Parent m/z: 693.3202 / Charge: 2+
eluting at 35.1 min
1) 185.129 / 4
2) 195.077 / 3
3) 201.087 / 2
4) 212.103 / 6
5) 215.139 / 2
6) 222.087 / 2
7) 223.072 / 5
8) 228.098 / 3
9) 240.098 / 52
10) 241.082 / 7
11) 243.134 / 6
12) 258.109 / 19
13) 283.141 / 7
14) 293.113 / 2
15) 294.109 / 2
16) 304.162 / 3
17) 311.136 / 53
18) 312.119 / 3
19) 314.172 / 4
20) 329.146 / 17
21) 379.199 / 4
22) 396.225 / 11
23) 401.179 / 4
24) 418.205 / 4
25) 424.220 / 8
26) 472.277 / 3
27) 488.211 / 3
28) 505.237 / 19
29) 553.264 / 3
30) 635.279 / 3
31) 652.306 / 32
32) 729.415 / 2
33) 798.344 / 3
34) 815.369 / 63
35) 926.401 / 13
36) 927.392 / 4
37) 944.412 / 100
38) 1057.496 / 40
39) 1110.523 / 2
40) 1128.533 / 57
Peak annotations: 304.162 = y2 +ER; 418.205 = y3 +N; 505.237 = y4 +S; 652.306 = y5 +F; 815.369 = y6 +Y; 944.412 = y7 +E; 1057.496 = y8 +I; 1128.533 = y9 +A; 258.109 = b2 +EQ; 329.146 = b3 +A; 401.179 = y3-NH3; 488.211 = y4-NH3; 635.279 = y5-NH3; 798.344 = y6-NH3; 926.401 = y7-H2O; 927.392 = y7-NH3; 1110.523 = y9-H2O; 240.098 = b2-H2O; 241.082 = b2-NH3; 311.136 = b3-H2O; 312.119 = b3-NH3; 424.220 = b4-H2O; 553.264 = b5-H2O; 185.129 = internal AI; 215.139 = internal IE-CO; 243.134 = internal IE; 293.113 = internal EY; 314.172 = internal AIE
Putative IDs:
* EQAIEYFSNER [0.99]
Modified residues: none
Elemental formula: C60H88N16O22
Monoisotopic mass: 1384.6259 Da
Explained intensity: 91%
Protein match: Threonine--tRNA ligase (thrS, Q8KAN0)
Organism: Chlorobaculum tepidum
Observed mass: 1384.626 Da

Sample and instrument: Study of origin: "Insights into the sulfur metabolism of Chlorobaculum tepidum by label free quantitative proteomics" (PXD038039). Sample organism: Chlorobaculum tepidum TLS. Label-free proteomics of the green sulfur bacterium Chlorobaculum tepidum at different metabolic states: sulfur production (10 h), start (20 h) and end (40 h) of sulfur consumption after incubation. Whole cell lysates and purified extracellular sulfur globules were analysed. Experimental condition: material: extracellular sulfur globules; time: 40 hours post incubation. Digestion of the proteins employed trypsin. The fragments were produced by HCD.